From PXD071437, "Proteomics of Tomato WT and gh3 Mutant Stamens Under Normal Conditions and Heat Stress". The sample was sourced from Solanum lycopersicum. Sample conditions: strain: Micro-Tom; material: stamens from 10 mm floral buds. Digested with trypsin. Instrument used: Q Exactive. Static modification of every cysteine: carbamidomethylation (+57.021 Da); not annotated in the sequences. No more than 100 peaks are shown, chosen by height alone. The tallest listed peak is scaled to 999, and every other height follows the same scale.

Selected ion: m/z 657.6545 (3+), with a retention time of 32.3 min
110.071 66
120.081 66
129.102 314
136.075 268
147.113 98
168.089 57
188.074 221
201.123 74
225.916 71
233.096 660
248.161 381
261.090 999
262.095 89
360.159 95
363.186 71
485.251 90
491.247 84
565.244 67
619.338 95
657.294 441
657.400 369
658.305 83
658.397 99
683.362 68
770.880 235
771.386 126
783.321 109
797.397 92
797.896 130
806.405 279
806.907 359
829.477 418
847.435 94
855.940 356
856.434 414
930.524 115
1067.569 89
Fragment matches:
y1 +K	147.113
y2 +T	248.161
y3 +D	363.186
y4 +Q	491.247
y5 +K	619.338
y7 +PI	829.477
y8 +T	930.524
y9 +H	1067.569
y13^2	770.880
y14^2 +A	806.405
y15^2 +V	855.940
b2 +ME	261.090
b3 +V	360.159
y1-H2O	129.102
y14-H2O^2	797.397
y14-NH3^2	797.896
y15-NH3^2	847.435
a2	233.096
imm. H	110.071
b2 13C	262.095
y13^2 13C	771.386
y14^2 13C	806.907
y15^2 13C	856.434
Putative IDs:
- MEVATDEQHTPIKQDTK (confidence 0.99)
Chemical formula: C82H135N23O31S
Calculated mass: 1969.9415 Da
Precursor mass error: +0.1 ppm
Bonds covered: 11 of 16